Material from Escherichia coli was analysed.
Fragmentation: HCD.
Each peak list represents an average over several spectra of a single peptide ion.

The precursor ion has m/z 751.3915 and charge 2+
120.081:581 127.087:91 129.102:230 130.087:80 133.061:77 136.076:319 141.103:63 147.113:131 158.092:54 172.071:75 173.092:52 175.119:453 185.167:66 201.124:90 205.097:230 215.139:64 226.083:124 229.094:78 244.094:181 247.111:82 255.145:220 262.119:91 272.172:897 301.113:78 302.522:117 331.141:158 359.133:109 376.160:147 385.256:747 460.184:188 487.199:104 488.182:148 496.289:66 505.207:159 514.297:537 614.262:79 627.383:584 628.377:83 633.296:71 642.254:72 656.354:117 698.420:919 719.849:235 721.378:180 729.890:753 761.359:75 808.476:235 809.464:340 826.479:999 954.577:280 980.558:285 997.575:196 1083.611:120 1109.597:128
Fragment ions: immonium F at 120.08, y1-NH3 at 158.09, int. GN at 172.07, y1 at 175.12, b2 at 205.10, int. NE-H2O at 226.08, int. GGN at 229.09, int. NE at 244.09, y2-NH3 at 255.15, b3 at 262.12, y2 at 272.17, int. GNE at 301.11, b4-NH3 at 359.13, b4 at 376.16, y3 at 385.26, b5-H2O at 487.20, b5-NH3 at 488.18, y4-H2O at 496.29, b5 at 505.21, y4 at 514.30, y5 at 627.38, y5 iso1 at 628.38, y6 at 698.42, y7-H2O at 808.48, y7 at 826.48, y8-NH3 at 980.56, y8 at 997.58, y9-NH3 at 1109.60
Matches:
* FGGNEK[Carbamyl]QALELPR (0.99)
Elemental formula: C65H104N20O21
Matched intensity: 67%
Order not fixed by the main ion series: F1-G2